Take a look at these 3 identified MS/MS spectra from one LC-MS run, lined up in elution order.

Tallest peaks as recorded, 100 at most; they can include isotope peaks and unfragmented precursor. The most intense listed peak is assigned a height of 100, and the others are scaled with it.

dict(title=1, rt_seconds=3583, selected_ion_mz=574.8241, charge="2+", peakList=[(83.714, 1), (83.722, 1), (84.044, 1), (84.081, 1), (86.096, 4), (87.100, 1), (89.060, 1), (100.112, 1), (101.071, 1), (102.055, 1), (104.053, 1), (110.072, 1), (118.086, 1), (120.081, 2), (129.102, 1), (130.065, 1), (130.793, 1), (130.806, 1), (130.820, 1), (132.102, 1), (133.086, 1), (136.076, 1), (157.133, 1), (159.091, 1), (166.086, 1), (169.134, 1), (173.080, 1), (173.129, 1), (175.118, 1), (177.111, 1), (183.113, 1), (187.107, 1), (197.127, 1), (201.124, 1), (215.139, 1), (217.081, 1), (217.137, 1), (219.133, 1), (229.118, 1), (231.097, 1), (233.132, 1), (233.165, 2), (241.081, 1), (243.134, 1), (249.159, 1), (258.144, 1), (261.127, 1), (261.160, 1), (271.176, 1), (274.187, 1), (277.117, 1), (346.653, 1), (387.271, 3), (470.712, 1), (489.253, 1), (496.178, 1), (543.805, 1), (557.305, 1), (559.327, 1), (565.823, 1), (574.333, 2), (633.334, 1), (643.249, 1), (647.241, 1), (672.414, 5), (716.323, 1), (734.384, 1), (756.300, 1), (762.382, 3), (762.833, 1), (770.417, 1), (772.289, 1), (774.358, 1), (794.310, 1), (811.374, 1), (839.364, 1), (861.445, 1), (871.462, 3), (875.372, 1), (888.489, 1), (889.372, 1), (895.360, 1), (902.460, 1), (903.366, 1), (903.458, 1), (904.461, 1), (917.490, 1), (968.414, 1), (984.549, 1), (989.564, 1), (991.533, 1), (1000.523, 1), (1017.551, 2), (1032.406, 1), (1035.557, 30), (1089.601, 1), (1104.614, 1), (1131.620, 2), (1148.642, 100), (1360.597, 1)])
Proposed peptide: FLTDREVRL (confidence 0.90)
PTMs: none; Calculated mass: 1147.6350 Da; Stretches of unproven order: F1-L2, T3-D4
Assignments:
mz,ion
84.044,E-H2O immonium
86.096,L/I immonium
87.100,L/I immonium 13C
102.055,E immonium
120.081,F immonium
132.102,y1
233.165,a2
261.160,b2
271.176,y2-NH3
387.271,y3
565.823,precursor-H2O++
633.334,b5
672.414,y5
734.384,a6
762.382,b6
770.417,y6-NH3
861.445,b7
871.462,y7-NH3
888.489,y7
984.549,y8-NH3
1000.523,b8-NH3
1017.551,b8
1148.642,precursor

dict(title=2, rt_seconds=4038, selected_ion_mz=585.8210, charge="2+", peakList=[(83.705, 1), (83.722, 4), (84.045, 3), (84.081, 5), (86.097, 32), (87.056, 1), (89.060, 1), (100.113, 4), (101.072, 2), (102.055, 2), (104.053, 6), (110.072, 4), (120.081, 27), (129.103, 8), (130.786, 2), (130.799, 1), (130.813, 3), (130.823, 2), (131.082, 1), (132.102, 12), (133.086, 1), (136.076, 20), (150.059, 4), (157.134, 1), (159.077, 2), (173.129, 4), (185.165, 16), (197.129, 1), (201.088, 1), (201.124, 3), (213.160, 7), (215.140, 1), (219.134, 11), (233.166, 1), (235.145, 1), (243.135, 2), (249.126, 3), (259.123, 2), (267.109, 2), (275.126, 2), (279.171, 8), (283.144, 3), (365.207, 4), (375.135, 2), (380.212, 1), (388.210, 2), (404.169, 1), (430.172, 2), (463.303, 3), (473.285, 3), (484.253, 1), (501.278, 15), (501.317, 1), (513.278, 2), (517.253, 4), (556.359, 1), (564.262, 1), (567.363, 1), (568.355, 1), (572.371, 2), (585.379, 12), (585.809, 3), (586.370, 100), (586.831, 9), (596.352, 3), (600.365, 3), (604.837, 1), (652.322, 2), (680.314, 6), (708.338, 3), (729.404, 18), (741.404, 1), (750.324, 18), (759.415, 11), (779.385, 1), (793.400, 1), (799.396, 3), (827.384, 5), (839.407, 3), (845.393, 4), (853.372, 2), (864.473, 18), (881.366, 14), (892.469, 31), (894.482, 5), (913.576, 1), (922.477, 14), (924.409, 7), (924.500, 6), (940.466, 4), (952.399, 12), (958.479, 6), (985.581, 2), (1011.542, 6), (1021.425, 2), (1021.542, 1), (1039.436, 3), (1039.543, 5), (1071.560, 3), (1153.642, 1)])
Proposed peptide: VILHHEYFL (confidence 0.99)
PTMs: none; Calculated mass: 1169.6233 Da; Stretches of unproven order: none
Assignments:
mz,ion
84.045,E-H2O immonium
86.097,L/I immonium
102.055,E immonium
110.072,H immonium
120.081,F immonium
132.102,y1
136.076,Y immonium
185.165,a2
213.160,b2
267.109,internal HE
275.126,internal HH
279.171,y2
365.207,b6++
388.210,internal LHH
404.169,internal HHE
430.172,internal HEY
463.303,b4
517.253,internal LHHE
572.371,a5
600.365,b5
708.338,y5
729.404,b6
827.384,y6-H2O
845.393,y6
864.473,a7
892.469,b7
940.466,y7-H2O
958.479,y7
1011.542,a8
1039.543,b8
1071.560,y8

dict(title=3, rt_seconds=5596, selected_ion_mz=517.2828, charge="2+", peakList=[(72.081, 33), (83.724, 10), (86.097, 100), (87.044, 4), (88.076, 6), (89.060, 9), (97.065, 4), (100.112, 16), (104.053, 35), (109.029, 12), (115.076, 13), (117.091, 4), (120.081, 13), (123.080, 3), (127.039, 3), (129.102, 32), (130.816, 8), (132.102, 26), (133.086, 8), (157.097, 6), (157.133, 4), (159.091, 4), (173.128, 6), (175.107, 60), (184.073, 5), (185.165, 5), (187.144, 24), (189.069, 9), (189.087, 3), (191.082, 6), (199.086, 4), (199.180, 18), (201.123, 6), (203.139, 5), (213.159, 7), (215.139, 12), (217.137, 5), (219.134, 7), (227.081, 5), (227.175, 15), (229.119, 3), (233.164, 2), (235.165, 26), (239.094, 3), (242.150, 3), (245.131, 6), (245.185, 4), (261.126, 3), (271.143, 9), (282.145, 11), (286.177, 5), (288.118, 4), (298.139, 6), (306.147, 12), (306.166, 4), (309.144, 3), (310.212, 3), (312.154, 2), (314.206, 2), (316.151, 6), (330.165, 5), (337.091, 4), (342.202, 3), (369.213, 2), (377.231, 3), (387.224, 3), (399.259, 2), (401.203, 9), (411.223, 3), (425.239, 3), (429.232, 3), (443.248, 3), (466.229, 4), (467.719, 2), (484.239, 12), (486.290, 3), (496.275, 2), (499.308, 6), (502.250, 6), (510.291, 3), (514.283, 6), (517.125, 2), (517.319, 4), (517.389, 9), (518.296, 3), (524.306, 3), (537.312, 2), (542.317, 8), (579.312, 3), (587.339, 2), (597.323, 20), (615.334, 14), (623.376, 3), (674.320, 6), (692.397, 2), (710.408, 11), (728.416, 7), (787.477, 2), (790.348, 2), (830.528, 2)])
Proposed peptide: TLATDILMGV (confidence 0.99)
PTMs: none; Calculated mass: 1032.5525 Da; Stretches of unproven order: T1-L2, G9-V10
Assignments:
mz,ion
72.081,V immonium
86.097,L/I immonium
104.053,M immonium
157.097,y2-H2O
175.107,y2
187.144,a2
189.069,internal MG
199.180,internal IL-CO
201.123,internal DI-CO
215.139,b2
217.137,internal LM-CO
227.175,internal IL
229.119,internal DI
245.131,internal LM
286.177,b3
288.118,internal ATD
306.147,y3
312.154,internal TDI-H2O
330.165,internal TDI
342.202,internal DIL
369.213,b4-H2O
387.224,b4
401.203,internal LATD
443.248,internal TDIL
484.239,b5-H2O
502.250,b5
587.339,a6
597.323,b6-H2O
615.334,b6
710.408,b7-H2O
728.416,b7

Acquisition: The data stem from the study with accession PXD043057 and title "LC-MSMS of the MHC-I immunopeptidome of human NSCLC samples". Species of origin: Homo sapiens. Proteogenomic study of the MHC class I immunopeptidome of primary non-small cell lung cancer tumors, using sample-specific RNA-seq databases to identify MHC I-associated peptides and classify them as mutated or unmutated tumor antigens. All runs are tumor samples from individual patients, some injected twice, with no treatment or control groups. Conditions of this sample: material: lung tumor tissue; clinical group: non-small cell lung carcinoma; extract: MHC class I immunoprecipitation (W6/32), eluted peptides. Which protease was used? None; the peptides were measured undigested. Which instrument? orbitrap.